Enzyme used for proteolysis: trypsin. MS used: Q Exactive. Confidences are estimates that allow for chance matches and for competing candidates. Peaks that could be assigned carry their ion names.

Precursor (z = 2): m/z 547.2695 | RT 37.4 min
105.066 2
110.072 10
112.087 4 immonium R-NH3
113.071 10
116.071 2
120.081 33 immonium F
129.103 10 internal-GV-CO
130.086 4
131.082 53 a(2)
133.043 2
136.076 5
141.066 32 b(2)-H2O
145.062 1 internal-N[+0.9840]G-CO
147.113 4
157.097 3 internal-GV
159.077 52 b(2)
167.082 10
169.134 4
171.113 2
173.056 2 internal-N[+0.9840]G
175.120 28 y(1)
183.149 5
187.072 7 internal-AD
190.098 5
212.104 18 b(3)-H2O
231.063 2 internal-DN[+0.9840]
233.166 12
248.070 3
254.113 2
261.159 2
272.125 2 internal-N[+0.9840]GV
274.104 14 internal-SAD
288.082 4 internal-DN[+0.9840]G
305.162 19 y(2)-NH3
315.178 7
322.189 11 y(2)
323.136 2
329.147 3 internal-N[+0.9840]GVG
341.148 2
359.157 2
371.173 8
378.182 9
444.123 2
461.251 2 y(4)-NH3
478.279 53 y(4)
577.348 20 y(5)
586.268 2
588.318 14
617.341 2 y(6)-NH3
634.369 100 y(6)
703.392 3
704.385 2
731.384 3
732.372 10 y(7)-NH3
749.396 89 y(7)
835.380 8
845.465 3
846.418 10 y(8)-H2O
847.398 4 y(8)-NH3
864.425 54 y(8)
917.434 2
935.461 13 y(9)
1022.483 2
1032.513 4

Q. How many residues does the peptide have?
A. Number of residues: 11.

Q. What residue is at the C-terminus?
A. That is arginine (R).

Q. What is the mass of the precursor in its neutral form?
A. From (m/z − 1.00728) × 2 we get 1092.524 Da.

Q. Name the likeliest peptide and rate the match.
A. ASADN[+0.9840]GVGVFR
Chance of being right: 99%

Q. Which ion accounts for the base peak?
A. At m/z 634.369 the ion is y(6), which denotes the last 6 residues (GVGVFR), charge 1+.

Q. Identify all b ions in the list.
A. b2.